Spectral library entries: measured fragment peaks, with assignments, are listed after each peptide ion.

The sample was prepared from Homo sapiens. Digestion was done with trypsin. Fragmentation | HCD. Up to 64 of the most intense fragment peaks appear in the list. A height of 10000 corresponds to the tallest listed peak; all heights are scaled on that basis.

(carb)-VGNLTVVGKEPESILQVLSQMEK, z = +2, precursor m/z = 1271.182
1250.182[10000]
609.336[5331] = b6-H2O
1502.796[4417] = y13+i
1262.678[4098] = p-NH3^2
1200.652[3656] = y22^2+i
1040.573[3626] = b10
1501.790[3626] = y13
735.370[3441] = y6
1249.679[3415]
1631.833[3163] = y14+i
1815.960[2892] = y16
622.285[2876] = y5
1630.837[2868] = y14
1179.678[2711]
427.232[2469] = b4
1916.021[2411] = y17+i
954.571[2366]
958.518[2262]
726.418[2258] = b7
510.269[2112] = b5-H2O
1200.142[1883] = y22^2
528.279[1872] = b5
1559.839[1765]
1915.024[1578] = y17
627.342[1136] = b6
226.119[964]
908.483[894] = y16^2
314.146[890] = b3
1671.891[838]
1421.785[812]
1559.334[806]
428.214[792]
129.103[781] = y1-H2O
224.244[769]
242.150[762] = LQ internal
407.196[750] = y3
1262.183[729] = p-H2O^2
358.213[728]
224.255[717]
1075.584[716] = y9
1008.049[705]
327.167[704]
1058.569[701]
357.176[695]
1428.757[679]
217.134[678]
1183.138[677]
1240.667[665]
1134.106[635]
834.441[633] = y7
846.448[623]
904.501[623]
1699.890[621]
953.529[599]
147.113[598] = y1
1211.516[556]
562.252[548]
850.454[541]
2383.287[537]
467.263[530]
169.133[529]
962.494[526] = y8
276.155[518] = y2
612.336[512]
How sure: 0.99

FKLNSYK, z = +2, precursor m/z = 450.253
129.102[10000] = y1-H2O
624.335[8467] = y5
120.081[3347] = imm. F
672.383[2349]
752.429[1833] = y6
147.113[1721] = y1
511.251[1335] = y4
276.170[1306] = b2
376.718[1080] = y6^2
130.086[1052] = y1-NH3
397.208[1001] = y3
249.098[950]
136.076[845] = imm. Y
310.176[787] = y2
260.197[697]
368.205[674] = y6-NH3^2
315.167[605] = LNS internal
586.315[601]
202.082[590] = NS internal
607.315[573]
175.119[565]
640.268[548]
231.149[519]
414.867[506]
606.325[499] = y5-H2O
363.024[496]
336.693[475]
412.163[469]
389.255[439] = b3
221.103[427]
441.741[421] = p-NH3^2
697.329[421]
702.348[383]
110.071[376]
362.026[353]
228.134[352] = LN internal
297.156[339] = LNS-H2O internal
270.182[324]
259.144[276] = b2-NH3
371.247[264] = b3-H2O
462.244[262]
301.186[247]
201.124[160]
351.178[147]
589.295[146]
494.226[145] = y4-NH3
433.208[143]
614.324[143]
641.280[141]
185.056[129]
223.108[128]
590.326[128] = b5
392.182[126]
177.103[125]
427.145[123]
230.150[117]
242.186[115] = KL internal
651.374[115]
460.223[114]
735.406[111] = y6-NH3
656.318[109]
361.026[107]
288.203[106]
212.140[101]
How sure: 0.99

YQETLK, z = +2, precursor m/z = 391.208
136.076[10000] = imm. Y
149.023[7666]
601.320[4338] = y5-NH3
490.287[2786] = y4
618.346[2460] = y5
147.113[1770] = y1
129.102[1752] = y1-H2O
181.097[1731]
147.044[1476]
301.991[1368]
472.280[1230] = y4-H2O
167.034[1195]
344.002[1116]
130.086[974] = y1-NH3
361.244[914] = y3
289.991[885]
600.337[882] = y5-H2O
292.129[850] = b2
305.986[828]
260.197[759] = y2
275.102[624] = b2-NH3
119.049[606]
473.250[598]
213.087[507] = ET-H2O internal
207.024[472]
345.998[465]
354.886[453]
347.959[428]
583.311[421]
382.696[399] = p-NH3^2
303.987[399]
346.966[381]
110.072[378]
342.128[370]
284.009[358]
345.963[310]
454.267[306]
175.119[300]
258.077[297]
374.184[289]
274.981[257]
376.195[250]
326.171[245]
287.975[239]
312.921[239]
300.672[233] = y5-H2O^2
223.156[232]
307.983[231]
258.109[227] = QE internal
204.135[225]
359.156[223] = QET internal
382.548[218]
341.147[210] = QET-H2O internal
231.098[202] = ET internal
338.883[197]
356.895[197]
251.150[184]
185.093[180]
187.145[175]
488.235[166]
352.521[157]
242.186[121] = y2-H2O
333.964[116]
437.209[113]
How sure: 0.85
Could also be: YQETIK (0.15)

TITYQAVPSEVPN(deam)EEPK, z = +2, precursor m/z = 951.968
1126.527[10000] = y10
204.087[3547]
138.055[2285]
714.330[2216] = y6
126.055[1935]
168.066[1689]
660.336[1470] = b6-H2O
759.404[1367] = b7-H2O
186.076[1306]
678.346[1198] = b6
1245.702[1195]
1225.598[1148] = y11
1296.631[1075] = y12
215.139[991] = b2
464.214[867] = TYQA internal
366.140[862]
187.144[844] = a2
393.178[754] = TYQ internal
777.416[746] = b7
1244.700[703]
316.187[686] = b3
298.177[655] = b3-H2O
244.165[627] = y2
274.091[570]
563.283[544]
101.071[536] = imm. Q
144.066[517]
1125.539[493]
274.105[468]
363.166[463] = YQA internal
461.242[450] = b4-H2O
256.092[442]
883.363[427]
567.286[423]
405.144[423]
137.117[420]
136.076[416] = imm. Y
650.356[410]
1424.683[388] = y13
155.127[378]
387.133[374]
1064.582[374]
813.396[372] = y7
462.237[368] = YQAV internal
502.249[367] = y4
237.123[364] = TY-CO internal
129.102[358] = y1-H2O
200.103[356] = QA internal
646.319[355]
547.252[351]
299.171[349] = QAV internal
292.129[347] = YQ internal
1029.470[345] = y9
476.181[341]
607.307[333] = b5
1407.658[330] = y13-NH3
304.133[325]
642.324[324]
185.092[322] = PS internal
482.270[316]
265.118[311] = TY internal
589.297[308] = b5-H2O
657.283[307]
177.033[305]
How sure: 0.99

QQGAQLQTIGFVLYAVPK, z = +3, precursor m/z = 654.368
120.081[10000] = imm. F
244.165[8877] = y2
129.102[6348] = y1-H2O
110.071[4836]
993.581[4014] = y9
147.112[3999] = y1
101.071[3604] = a1
136.075[3552] = imm. Y
237.134[3477]
513.240[3333] = b5
257.123[3081] = b2
130.086[2961] = y1-NH3
166.061[2585]
577.333[2278] = y5
651.350[2128]
129.066[2095] = GA internal
343.232[2083] = y3
368.156[2061] = b4-NH3
496.217[2023] = b5-NH3
690.419[2006] = y6
240.097[1829] = b2-NH3
297.119[1826] = b3-NH3
837.413[1736] = b8-H2O
745.458[1721]
187.143[1683] = TI-CO internal
419.214[1650]
495.228[1614] = b5-H2O
609.300[1597] = b6-NH3
218.149[1544]
212.101[1495]
102.055[1484]
838.394[1479] = b8-NH3
750.413[1449]
304.165[1440] = GFV internal
417.249[1417] = IGFV internal
789.475[1406] = y7
226.154[1394] = y2-H2O
626.317[1375] = b6
220.107[1329]
175.118[1245]
855.428[1213] = b8
313.664[1187]
242.148[1183] = QL internal
385.180[1176] = b4
410.701[1176]
348.190[1168] = LYA internal
215.137[1071] = TI internal
608.309[1066] = b6-H2O
219.148[1048]
143.117[1039]
370.204[1028] = QLQ internal
447.258[1013] = VLYA internal
410.206[1011]
819.416[977]
209.140[890]
169.133[621] = VP-CO internal
197.128[608] = VP internal
239.112[605] = b2-H2O
258.144[602]
277.154[588] = LY internal
596.823[577]
414.269[569] = y4
754.379[568] = b7
325.185[568]
How sure: 0.99